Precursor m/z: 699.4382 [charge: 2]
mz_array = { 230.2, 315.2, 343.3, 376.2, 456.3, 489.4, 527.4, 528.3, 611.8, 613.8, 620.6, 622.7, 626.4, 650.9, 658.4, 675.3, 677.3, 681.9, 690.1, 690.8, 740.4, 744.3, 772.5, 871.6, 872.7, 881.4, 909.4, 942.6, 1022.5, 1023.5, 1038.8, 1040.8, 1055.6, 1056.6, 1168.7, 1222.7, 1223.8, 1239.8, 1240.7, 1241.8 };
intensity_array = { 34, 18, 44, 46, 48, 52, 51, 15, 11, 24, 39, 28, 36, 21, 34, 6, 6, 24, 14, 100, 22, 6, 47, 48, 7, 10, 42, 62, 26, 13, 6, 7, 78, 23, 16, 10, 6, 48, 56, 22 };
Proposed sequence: [TMT6plex]-ILAMNHLK[TMT6plex], very strong, 99%
Modified residues: a TMT 6/10/11-plex tag on the N-terminus and a TMT 6/10/11-plex tag on K8; Molecular formula: C58[13C]8H114N14[15N]2O14S; Precursor error: -0.8 ppm; Intensity explained: 67%; Bonds covered: 7 of 7; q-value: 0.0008; Source protein: HEAT repeat-containing protein 1 (HEATR1, Q9H583); Taxon: Homo sapiens; Residues the ladder does not order: none
What each peak is:
  690.8 parent-18^2
  1055.6 y7
  942.6 y6
  489.4 y2
  527.4 b3
  871.6 y5
  456.3 b2
  772.5 b5
  376.2 y1
  343.3 b1
  909.4 b6
  626.4 y3
  658.4 b4
  1022.5 b7
  1056.6 y7 M+1
  740.4 y4
  315.2 a1
  1023.5 b7 M+1
  881.4 a6
  872.7 y5 M+1

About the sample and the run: The sample originates from Homo sapiens. Biotin-labelled nuclear lysates enriched on streptavidin beads, on-bead LysC/trypsin digestion, TMT labelling, pooling, basic reversed-phase fractionation into 24 fractions; nanoLC on Accucore C18, Orbitrap Fusion with SPS-MS3 TMT quantification. Recorded for this sample: material: nuclear lysate; extract: streptavidin enrichment of biotin-tagged chromatin proteins. Digestion of the proteins employed trypsin. Measured on LTQ Orbitrap (CID). Expect fragment mass errors of up to 0.5 m/z.